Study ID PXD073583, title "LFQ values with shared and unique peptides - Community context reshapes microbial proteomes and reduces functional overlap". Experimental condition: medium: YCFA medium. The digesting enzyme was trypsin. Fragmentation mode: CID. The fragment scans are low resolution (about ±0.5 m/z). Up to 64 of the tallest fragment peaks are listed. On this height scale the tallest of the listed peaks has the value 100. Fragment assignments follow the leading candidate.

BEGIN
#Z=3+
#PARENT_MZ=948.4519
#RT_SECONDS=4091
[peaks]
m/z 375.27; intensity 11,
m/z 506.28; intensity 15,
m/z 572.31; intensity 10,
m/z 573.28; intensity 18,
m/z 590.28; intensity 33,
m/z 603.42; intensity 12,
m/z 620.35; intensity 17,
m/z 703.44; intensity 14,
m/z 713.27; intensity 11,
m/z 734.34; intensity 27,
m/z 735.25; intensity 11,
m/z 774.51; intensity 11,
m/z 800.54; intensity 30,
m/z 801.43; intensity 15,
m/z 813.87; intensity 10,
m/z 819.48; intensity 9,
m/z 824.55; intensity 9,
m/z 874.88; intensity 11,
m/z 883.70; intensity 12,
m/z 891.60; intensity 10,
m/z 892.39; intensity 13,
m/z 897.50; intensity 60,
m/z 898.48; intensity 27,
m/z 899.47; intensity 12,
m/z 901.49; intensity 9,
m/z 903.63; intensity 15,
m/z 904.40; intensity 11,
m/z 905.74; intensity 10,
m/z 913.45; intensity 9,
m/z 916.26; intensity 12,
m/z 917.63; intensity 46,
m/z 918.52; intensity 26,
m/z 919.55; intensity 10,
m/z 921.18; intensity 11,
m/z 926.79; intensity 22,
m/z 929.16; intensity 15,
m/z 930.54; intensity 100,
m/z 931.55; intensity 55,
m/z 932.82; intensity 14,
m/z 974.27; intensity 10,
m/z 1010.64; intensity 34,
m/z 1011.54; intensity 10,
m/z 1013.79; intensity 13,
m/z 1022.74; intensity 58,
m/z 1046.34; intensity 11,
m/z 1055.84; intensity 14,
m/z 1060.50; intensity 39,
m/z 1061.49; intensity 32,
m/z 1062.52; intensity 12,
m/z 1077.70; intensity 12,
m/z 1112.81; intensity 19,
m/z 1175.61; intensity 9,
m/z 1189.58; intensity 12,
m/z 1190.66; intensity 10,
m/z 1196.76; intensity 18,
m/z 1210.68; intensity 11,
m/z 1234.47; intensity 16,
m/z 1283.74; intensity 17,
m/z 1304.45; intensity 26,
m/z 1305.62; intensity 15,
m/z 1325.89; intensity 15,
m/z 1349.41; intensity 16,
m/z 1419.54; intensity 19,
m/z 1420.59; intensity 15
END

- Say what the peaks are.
  506.28 (y4), 620.35 (y5), 734.34 (y6), 1060.50 (y8), 1189.58 (y9), 1304.45 (y10), 1419.54 (y11), 824.55 (y13++), 917.63 (y14++), 1022.74 (y16++), 800.54 (b7), 1010.64 (b9), 1196.76 (b10), 1325.89 (b11), 713.27 (b12++), 892.39 (b15++), 1055.84 (b17++), 1112.81 (b18++), 1283.74 (b21++), 1349.41 (b22++), 883.70 (b15-H2O++), 897.50 (b8 or y7), 974.27 (b16++ or y15++), 735.25 (y6 M+1), 801.43 (b7 M+1), 1011.54 (b9 M+1), 1061.49 (y8 M+1), 1190.66 (y9 M+1), 1305.62 (y10 M+1), 1420.59 (y11 M+1)

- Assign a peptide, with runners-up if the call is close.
  LKELTSQPIWEVDDEYYNNEVMK (secure, 99%)

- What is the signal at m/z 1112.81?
  The identity of the m/z 1112.81 peak is b18++: the first 18 residues (LKELTSQPIWEVDDEYYN), charge 2+.

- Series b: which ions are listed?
  b7, b9, b10, b11, b12, b15, b17, b18, b21 and b22.